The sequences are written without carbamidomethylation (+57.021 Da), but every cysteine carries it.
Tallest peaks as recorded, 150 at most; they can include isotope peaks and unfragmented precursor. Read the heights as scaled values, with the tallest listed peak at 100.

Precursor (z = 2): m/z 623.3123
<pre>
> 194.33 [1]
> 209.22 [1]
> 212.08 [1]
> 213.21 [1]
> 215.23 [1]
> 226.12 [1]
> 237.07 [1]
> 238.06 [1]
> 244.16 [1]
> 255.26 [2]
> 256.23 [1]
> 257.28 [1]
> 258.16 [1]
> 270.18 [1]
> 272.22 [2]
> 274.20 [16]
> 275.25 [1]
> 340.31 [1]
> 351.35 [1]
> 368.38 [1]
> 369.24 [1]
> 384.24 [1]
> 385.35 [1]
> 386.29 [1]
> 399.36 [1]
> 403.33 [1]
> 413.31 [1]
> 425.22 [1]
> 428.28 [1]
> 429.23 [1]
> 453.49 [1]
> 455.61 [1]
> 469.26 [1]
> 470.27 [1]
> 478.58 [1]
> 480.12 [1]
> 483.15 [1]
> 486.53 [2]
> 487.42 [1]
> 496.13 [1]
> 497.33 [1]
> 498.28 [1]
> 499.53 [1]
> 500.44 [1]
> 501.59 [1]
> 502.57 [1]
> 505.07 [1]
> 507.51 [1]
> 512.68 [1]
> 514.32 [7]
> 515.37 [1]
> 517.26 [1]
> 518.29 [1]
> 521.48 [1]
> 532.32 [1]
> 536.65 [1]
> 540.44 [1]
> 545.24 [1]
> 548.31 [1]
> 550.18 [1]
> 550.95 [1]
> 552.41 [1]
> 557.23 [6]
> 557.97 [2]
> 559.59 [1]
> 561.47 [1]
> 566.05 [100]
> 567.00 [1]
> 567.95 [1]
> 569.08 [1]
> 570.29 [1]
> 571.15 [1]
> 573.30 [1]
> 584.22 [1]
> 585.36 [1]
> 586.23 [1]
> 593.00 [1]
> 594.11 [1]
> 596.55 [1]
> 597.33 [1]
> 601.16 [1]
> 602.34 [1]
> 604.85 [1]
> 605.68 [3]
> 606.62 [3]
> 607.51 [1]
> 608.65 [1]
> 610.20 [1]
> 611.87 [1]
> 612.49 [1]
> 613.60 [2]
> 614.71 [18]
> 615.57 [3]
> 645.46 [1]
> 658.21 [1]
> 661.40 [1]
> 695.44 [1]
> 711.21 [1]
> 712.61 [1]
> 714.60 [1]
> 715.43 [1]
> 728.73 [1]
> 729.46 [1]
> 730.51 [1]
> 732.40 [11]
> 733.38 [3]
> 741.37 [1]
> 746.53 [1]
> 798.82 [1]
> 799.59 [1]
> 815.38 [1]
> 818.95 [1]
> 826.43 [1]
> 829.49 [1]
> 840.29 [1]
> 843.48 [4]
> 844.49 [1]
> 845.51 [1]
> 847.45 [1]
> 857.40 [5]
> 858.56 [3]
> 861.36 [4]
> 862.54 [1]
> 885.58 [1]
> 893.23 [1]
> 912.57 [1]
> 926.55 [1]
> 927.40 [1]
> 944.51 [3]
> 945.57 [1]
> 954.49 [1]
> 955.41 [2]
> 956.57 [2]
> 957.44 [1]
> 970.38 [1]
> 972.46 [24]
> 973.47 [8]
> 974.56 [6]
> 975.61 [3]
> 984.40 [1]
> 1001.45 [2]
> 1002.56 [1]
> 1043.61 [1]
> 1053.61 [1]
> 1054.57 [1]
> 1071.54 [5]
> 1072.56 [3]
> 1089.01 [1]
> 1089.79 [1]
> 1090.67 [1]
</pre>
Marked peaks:
b2-17: 255.26
y2: 274.20
b4: 514.32
b4 M+1: 515.37
y9^2: 566.05
y6: 732.40
y6 M+1: 733.38
y7: 861.36
y7 M+1: 862.54
a8: 944.51
b8-17: 955.41
y8-18: 956.57
y8-18 M+1: 957.44
b8: 972.46
b8 M+1: 973.47
b9: 1071.54
b9 M+1: 1072.56
Potential peptides:
1. DRIESQNEVR [99%]
PTMs: none
Error: -0.7 ppm
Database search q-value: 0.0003
Measured neutral mass: 1244.610 Da
Order not fixed by the main ion series: R2-I3, S5-E8

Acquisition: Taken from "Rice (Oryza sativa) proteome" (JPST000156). The biological source of the sample is Oryza sativa. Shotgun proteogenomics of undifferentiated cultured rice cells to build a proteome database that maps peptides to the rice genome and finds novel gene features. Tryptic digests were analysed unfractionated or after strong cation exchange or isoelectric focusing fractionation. Protein cleavage by trypsin. Measurements were performed with LTQ Orbitrap as the instrument. Expect fragment mass errors of up to 0.5 m/z.